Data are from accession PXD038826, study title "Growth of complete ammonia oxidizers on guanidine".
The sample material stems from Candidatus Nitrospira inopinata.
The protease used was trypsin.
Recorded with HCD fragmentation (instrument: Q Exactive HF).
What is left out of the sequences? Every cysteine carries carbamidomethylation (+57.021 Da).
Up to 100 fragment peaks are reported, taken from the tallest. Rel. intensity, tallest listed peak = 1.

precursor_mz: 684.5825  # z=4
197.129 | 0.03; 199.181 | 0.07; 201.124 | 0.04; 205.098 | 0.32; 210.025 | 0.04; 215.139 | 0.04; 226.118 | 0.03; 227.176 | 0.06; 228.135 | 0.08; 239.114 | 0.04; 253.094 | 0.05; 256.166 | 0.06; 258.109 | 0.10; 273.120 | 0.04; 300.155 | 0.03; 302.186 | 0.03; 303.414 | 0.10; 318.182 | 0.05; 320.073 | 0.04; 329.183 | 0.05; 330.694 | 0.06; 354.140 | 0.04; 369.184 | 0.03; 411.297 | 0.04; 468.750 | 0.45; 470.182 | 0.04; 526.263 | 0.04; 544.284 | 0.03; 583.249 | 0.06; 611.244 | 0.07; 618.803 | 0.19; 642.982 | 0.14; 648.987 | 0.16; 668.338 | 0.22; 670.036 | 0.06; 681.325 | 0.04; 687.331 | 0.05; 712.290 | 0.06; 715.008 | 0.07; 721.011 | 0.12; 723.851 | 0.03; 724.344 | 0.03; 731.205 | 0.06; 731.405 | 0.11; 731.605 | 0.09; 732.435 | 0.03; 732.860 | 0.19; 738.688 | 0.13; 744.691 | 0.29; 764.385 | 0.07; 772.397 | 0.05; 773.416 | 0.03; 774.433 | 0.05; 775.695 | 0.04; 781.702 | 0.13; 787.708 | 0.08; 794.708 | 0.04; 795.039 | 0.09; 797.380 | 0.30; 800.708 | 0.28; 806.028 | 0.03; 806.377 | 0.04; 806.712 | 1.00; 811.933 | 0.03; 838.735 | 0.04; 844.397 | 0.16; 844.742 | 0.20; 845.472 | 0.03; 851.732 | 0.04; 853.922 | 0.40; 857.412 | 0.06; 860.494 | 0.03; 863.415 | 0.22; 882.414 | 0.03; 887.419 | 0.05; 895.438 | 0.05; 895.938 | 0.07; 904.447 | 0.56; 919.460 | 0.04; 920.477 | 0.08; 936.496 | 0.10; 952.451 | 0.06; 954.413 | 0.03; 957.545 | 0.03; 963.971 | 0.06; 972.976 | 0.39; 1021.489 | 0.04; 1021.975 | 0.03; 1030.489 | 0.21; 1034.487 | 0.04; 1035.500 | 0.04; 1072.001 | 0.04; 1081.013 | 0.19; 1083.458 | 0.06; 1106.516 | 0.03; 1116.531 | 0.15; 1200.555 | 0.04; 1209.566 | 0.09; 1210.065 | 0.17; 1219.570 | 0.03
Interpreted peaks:
mz,ion
330.694,y5++
936.496,y7+
468.750,y7++
526.263,y8++
618.803,y10++
668.338,y11++
732.860,y12++
797.380,y13++
853.922,y14++
904.447,y15++
972.976,y16++
648.987,y16+++
1030.489,y17++
687.331,y17+++
1081.013,y18++
721.011,y18+++
1116.531,y19++
744.691,y19+++
787.708,y20+++
1209.566,y21++
806.712,y21+++
863.415,y23+++
205.098,b2+
318.182,b3+
544.284,y4-NH3+
772.397,y6-NH3+
919.460,y7-NH3+
1034.487,y8-NH3+
1219.570,y10-NH3+
723.851,y12-H2O++
724.344,y12-NH3++
895.438,y15-H2O++
895.938,y15-NH3++
963.971,y16-H2O++
1021.489,y17-H2O++
1021.975,y17-NH3++
1072.001,y18-H2O++
1200.555,y21-H2O++
197.129,internal TL-H2O
201.124,internal VT
215.139,internal TL
228.135,internal GIG
239.114,internal HT
253.094,internal DH
258.109,internal GEA
300.155,internal IGE
354.140,internal TDH
1035.500,y8-NH3+ iso1
1210.065,y21++ iso1
Hits: {"FGIGEATDHTLEEVGQDFEVTRER": "firm"}
Elemental formula: C117H179N33O43 | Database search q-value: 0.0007 | Protein: RNA polymerase sigma factor SigA (rpoD, A0A0S4KPI9) | Residues: 554-577 | Protein's organism: Candidatus Nitrospira | Measured neutral mass: 2734.301 Da | Order not fixed by the main ion series: G15-Q16, F18-E19, V20-R24